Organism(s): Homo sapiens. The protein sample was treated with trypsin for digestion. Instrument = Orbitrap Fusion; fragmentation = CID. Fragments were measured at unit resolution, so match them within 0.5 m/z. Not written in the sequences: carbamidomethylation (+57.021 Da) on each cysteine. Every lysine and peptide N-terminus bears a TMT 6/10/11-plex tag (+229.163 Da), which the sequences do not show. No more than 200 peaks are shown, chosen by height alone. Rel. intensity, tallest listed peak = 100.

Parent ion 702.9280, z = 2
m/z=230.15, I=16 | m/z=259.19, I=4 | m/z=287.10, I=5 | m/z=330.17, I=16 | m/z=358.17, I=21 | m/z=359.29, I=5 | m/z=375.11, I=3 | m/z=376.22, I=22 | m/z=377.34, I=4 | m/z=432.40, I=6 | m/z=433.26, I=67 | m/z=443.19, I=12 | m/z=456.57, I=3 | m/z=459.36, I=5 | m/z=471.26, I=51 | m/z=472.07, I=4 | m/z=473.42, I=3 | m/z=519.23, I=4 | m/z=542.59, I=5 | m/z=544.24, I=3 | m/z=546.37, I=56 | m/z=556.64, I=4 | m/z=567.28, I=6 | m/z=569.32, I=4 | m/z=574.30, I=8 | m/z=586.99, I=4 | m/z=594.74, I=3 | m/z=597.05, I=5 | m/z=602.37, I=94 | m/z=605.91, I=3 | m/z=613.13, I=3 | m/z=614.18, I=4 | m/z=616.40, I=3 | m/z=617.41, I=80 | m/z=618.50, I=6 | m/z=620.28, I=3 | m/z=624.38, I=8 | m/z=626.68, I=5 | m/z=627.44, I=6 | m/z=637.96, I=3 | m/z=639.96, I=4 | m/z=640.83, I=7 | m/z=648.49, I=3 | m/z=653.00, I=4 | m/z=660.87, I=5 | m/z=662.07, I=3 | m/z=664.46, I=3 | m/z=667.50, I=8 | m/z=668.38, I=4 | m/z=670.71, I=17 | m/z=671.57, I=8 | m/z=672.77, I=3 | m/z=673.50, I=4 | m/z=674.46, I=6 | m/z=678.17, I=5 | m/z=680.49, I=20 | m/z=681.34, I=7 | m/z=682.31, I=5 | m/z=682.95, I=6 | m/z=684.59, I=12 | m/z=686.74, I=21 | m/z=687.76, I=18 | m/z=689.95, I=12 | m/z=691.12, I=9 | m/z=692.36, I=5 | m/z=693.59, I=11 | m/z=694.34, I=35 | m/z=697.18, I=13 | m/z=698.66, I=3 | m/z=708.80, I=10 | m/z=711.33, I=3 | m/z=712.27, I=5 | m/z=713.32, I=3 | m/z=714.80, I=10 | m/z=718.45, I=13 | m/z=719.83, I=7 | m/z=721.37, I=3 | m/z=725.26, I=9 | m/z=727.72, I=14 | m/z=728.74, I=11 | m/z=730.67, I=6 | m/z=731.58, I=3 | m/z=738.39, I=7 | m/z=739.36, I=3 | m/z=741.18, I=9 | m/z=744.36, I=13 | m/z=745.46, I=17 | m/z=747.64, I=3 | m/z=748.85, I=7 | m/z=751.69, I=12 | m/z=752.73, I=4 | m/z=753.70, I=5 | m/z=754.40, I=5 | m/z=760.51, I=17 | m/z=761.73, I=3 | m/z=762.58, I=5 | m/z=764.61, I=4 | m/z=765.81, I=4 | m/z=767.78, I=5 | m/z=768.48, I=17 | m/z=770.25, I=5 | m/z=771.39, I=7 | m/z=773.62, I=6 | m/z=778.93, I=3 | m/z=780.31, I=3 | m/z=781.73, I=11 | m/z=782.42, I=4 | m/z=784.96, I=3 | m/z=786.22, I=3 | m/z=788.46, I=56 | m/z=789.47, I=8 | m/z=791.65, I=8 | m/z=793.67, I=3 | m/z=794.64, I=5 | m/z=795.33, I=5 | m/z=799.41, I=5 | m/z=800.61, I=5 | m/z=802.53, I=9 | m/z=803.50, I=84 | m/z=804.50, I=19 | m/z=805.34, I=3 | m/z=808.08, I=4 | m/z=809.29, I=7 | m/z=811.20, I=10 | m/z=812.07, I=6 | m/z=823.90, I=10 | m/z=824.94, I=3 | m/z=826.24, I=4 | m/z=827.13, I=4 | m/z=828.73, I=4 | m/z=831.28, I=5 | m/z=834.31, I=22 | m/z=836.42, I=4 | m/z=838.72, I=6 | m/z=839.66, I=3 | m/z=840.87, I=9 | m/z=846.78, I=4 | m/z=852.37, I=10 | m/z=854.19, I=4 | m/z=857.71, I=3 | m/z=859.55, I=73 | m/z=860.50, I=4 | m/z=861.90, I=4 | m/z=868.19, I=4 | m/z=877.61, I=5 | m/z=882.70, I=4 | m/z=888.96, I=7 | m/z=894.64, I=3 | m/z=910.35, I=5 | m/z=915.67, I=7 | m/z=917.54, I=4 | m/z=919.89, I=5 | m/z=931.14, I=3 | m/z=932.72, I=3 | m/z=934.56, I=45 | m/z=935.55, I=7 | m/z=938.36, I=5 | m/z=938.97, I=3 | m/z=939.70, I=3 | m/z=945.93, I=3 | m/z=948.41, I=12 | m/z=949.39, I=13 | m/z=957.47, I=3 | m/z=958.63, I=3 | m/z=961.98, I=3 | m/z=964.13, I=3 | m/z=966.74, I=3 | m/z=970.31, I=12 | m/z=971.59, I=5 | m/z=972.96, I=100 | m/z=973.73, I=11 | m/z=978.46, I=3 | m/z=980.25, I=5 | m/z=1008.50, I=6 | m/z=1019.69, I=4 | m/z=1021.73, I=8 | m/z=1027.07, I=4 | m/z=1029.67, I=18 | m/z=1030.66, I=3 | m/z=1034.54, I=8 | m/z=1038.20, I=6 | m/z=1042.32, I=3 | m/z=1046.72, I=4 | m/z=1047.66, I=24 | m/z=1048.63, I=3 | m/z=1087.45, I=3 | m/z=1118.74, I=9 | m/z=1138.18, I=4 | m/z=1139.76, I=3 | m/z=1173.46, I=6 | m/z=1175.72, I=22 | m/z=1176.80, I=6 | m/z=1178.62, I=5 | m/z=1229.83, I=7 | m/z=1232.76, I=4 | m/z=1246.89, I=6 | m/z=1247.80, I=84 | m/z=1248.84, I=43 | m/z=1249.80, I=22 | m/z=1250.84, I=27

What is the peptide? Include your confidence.
GALMWALGK (0.99)

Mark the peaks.
a1 (259.19), a2 (330.17), b2 (358.17), y1 (376.22), y1 iso1 (377.34), y2 (433.26), b3 (471.26), b3 iso1 (472.07), y3 (546.37), b4 (602.37), y4 (617.41), y4 iso1 (618.50), precursor-H2O++ (694.34), b5 (788.46), b5 iso1 (789.47), y5 (803.50), y5 iso1 (804.50), b6 (859.55), b6 iso1 (860.50), y6-NH3 (917.54), y6 (934.56), y6 iso1 (935.55), b8 (1029.67), y7 (1047.66), y7 iso1 (1048.63), y8 (1118.74)

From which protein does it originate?
EH domain-containing protein 2 (EHD2, Q9NZN4), residues 234 to 242.

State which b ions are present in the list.
b2, b3, b4, b5, b6 and b8.

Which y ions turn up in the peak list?
y1, y2, y3, y4, y5, y6, y7 and y8.

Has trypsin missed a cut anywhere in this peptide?
Zero missed sites.